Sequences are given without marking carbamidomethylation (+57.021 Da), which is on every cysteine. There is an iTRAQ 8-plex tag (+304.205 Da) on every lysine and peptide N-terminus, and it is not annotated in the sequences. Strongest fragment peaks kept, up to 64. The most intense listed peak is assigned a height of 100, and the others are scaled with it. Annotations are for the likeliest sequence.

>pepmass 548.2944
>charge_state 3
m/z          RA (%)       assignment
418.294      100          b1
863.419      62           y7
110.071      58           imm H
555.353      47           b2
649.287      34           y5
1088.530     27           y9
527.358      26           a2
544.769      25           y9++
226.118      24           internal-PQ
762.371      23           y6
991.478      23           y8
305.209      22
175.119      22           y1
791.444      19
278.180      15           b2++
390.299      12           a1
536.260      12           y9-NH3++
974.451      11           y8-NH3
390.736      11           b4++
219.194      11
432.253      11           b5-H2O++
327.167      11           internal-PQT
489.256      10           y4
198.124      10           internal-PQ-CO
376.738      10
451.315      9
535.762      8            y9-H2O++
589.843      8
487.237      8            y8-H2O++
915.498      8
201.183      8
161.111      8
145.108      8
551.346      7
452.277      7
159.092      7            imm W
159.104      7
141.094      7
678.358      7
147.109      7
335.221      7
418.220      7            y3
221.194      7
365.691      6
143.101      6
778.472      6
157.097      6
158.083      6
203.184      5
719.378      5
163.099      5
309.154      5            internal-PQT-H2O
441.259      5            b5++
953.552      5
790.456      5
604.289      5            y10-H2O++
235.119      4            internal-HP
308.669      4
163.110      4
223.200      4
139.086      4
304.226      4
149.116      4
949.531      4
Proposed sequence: IHPQTICAGWR
Match probability: 99%
Formula: C66[13C]7H115N22[15N]O18S | Explained intensity: 71% | Backbone bonds with an ion: 9 of 10 | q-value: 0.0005 | Source protein: CCT-beta (PTTT1_LOCUS20717, A0A8J9S5J9) | Protein's organism: Phaeodactylum tricornutum | Measured neutral mass: 1641.861 Da

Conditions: Biological source: Phaeodactylum tricornutum. Conditions of this sample: material: cells. The protein sample was treated with trypsin for digestion. The instrument in this experiment was LTQ Orbitrap Velos.